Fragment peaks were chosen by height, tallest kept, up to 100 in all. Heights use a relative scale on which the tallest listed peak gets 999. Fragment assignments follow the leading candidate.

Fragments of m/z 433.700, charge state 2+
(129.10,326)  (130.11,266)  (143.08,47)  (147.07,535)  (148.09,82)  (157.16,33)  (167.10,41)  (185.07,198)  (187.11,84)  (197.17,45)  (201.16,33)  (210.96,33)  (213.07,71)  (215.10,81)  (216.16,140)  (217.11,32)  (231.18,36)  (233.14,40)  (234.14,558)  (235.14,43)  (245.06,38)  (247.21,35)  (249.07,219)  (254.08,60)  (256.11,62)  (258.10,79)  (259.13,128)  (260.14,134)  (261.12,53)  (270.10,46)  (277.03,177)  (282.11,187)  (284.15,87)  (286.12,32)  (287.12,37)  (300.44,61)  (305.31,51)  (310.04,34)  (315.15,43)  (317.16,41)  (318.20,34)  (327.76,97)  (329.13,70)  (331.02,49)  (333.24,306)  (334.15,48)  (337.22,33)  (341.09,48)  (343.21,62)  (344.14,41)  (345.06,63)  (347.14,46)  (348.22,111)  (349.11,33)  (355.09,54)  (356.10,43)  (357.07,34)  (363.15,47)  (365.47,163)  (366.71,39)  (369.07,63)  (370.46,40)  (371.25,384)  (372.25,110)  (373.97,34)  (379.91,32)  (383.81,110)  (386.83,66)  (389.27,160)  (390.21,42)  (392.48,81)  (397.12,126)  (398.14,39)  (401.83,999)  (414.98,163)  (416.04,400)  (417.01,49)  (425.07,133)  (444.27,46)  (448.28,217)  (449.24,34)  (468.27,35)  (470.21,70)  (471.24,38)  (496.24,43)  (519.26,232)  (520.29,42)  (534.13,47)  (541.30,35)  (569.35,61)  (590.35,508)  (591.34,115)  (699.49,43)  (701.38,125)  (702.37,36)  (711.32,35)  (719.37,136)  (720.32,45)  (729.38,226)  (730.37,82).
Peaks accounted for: 147.07 [y1], 234.14 [y2], 333.24 [y3], 448.28 [y4], 519.26 [y5], 590.35 [y6], 719.37 [y7], 277.03 [b2], 348.22 [b3], 534.13 [b5], 129.10 [y1-H2O], 216.16 [y2-H2O], 701.38 [y7-H2O], 259.13 [b2-H2O], 249.07 [a2], 449.24 [y4 isotope], 520.29 [y5 isotope], 591.34 [y6 isotope]
Peptide matches:
- M[+15.9949]EAADVSK: high
Modifications: oxidation on M1
Calculated monoisotopic mass: 865.3851 Da
Share of listed intensity explained: 36%
Cleavages seen: 7 of 7
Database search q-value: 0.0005
Observed mass: 865.385 Da
Peptide ends: one end was not made by the enzyme
Order taken from the database: none

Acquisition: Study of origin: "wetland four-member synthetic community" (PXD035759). The sample: organism: Ruminiclostridium cellulolyticum + Desulfovibrio vulgaris + Methanospirillum hungatei + Methanosaeta concilii; strain: H10 + Hildenborough + JF-1 + GP6; material: cells (quad-culture cell pellet); medium: modified VM medium with 10 g/L cellulose. Proteolysis was carried out with trypsin. Fragmentation by HCD; spectra measured on LTQ Orbitrap Elite. Low-resolution MS/MS; allow 0.5 m/z on fragment masses.